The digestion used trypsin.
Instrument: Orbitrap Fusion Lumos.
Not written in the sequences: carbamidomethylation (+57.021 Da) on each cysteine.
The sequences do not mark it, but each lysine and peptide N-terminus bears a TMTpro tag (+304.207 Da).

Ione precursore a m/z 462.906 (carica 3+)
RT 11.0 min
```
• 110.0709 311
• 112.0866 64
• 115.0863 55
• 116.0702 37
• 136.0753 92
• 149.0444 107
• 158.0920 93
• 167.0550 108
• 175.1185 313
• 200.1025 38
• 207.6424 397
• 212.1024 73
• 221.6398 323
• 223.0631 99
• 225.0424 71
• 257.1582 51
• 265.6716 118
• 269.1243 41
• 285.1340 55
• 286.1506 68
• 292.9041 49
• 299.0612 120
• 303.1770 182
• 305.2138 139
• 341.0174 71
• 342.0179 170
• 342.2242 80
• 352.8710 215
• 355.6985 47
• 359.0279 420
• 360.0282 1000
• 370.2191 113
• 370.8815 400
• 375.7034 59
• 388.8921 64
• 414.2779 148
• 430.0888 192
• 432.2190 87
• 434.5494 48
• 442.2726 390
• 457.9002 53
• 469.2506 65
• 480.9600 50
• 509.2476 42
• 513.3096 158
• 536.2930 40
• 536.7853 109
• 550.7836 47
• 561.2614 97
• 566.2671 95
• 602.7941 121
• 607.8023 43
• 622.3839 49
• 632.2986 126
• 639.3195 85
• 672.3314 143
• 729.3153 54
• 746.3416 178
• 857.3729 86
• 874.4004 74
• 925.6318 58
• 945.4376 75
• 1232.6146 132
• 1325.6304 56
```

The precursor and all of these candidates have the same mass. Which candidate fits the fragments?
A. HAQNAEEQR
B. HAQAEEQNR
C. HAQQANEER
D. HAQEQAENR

Chosen: A (HAQNAEEQR). b and y ions that find a matching peak: 12 for A, 8 for B, 8 for C and 8 for D.

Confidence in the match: 0.99
Labelled peaks: immonium H 110.0709; immonium R-NH3 112.0866; y1-NH3 158.0920; y1 175.1185; b1++ 221.6398; b2++ 257.1582; y2-NH3 286.1506; y2 303.1770; whole tag 305.2138; a1 414.2779; y3 432.2190; b1 442.2726; b2 513.3096; y4 561.2614; y5 632.2986; y6-NH3 729.3153; y6 746.3416; y7-NH3 857.3729; y7 874.4004; y8 945.4376